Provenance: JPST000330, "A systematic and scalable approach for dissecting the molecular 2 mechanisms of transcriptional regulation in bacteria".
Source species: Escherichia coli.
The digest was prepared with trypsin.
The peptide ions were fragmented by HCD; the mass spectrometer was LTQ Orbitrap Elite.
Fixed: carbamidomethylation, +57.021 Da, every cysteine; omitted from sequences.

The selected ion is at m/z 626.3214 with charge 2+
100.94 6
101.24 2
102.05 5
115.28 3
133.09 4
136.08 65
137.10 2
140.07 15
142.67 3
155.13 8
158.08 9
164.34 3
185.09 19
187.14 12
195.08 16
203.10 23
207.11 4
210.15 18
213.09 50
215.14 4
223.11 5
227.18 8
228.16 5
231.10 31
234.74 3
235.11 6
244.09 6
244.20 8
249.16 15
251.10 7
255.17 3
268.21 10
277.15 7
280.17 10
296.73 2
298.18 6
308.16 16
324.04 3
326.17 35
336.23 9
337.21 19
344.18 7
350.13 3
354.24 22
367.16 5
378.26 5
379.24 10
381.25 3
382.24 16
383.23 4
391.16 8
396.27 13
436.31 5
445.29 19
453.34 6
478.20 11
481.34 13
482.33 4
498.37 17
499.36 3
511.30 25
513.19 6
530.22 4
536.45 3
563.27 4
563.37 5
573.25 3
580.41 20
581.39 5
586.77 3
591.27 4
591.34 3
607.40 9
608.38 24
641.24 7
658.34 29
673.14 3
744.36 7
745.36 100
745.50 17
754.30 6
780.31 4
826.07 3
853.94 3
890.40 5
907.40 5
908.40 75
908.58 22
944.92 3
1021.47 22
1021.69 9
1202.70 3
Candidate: ETLYSFDQLK[+8.0142]
Confidence: secure
Other possibilities: -
Molecular formula: C51[13C]6H86N10[15N]2O19; Matched intensity: 28%; Measured neutral mass: 1250.628 Da
Interpreted peaks:
mz,ion
102.05,a1+
136.08,imm(Y)
155.13,y1+
203.10,a2+
213.09,b2-H2O+
231.10,b2+
268.21,y2+
326.17,b3-H2O+
344.18,b3+
350.13,internal-SFD
378.26,y3-H2O+
379.24,y3-NH3+
391.16,internal-FDQ
396.27,y3+
478.20,internal-SFDQ
511.30,y4+